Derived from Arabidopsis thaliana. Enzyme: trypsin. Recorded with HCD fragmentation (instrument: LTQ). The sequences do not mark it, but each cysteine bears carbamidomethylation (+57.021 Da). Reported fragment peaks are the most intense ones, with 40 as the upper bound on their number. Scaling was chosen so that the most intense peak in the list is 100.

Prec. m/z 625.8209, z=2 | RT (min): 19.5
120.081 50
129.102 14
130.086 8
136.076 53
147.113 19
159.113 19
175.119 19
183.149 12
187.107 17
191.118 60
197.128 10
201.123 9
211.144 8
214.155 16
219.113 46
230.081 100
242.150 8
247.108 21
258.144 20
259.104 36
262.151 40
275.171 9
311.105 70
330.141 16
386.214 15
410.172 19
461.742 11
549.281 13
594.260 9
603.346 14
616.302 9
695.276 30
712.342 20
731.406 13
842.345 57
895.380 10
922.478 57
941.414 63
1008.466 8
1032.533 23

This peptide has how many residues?
Residue count: 11.

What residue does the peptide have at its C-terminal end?
Lysine, K.

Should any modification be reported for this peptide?
No modifications to list.

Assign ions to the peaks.
y1 +K (147.113); y2 +Q (275.171); y5 +SQI (603.346); y6 +Q (731.406); y9 +SDV (1032.533); b2 +AF (219.113); y1-H2O (129.102); y1-NH3 (130.086); y2-NH3 (258.144); a2 (191.118); Imm-F (120.081)

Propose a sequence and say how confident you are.
AFSDVQSQIQK
Reliability: confident
Next best: -
Likely interfering peptide: SGNAPIYYPNR [z=2] - y1 (175.119); b3 (259.104); b4 (330.141); y3 (386.214); y4 (549.281); y5 (712.342); y7 (922.478)